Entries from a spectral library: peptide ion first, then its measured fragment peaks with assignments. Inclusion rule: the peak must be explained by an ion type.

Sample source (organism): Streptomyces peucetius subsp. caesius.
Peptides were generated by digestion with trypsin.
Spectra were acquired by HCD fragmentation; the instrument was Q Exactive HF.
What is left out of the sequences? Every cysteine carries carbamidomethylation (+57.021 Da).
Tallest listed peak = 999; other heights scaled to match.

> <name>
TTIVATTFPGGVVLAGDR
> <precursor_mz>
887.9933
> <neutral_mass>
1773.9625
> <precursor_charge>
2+
|| n || m/z (Th) || Relative intensity || annotation ||
|| 1 || 143.119 || 41 || VA-CO internal ||
|| 2 || 155.082 || 43 || PG internal ||
|| 3 || 171.113 || 46 || VA internal ||
|| 4 || 175.105 || 42 || a2 ||
|| 5 || 175.121 || 238 || y1 ||
|| 6 || 185.092 || 175 || b2-H2O ||
|| 7 || 185.166 || 51 || IV-CO internal ||
|| 8 || 197.129 || 116 || TI-H2O internal ||
|| 9 || 203.103 || 102 || b2 ||
|| 10 || 213.160 || 70 || IV internal ||
|| 11 || 215.140 || 55 || TI internal ||
|| 12 || 284.197 || 51 || IVA internal ||
|| 13 || 298.176 || 381 || b3-H2O ||
|| 14 || 311.171 || 65 || PGGV internal ||
|| 15 || 316.187 || 132 || b3 ||
|| 16 || 347.168 || 50 || y3 ||
|| 17 || 415.256 || 65 || b4 ||
|| 18 || 468.282 || 77 || b5-H2O ||
|| 19 || 486.294 || 43 || b5 ||
|| 20 || 843.463 || 64 || y9 ||
|| 21 || 940.521 || 999 || y10 ||
|| 22 || 1087.588 || 384 || y11 ||
|| 23 || 1188.638 || 259 || y12 ||
|| 24 || 1289.684 || 291 || y13 ||
|| 25 || 1360.715 || 267 || y14 ||
$$$$
Conf.: very strong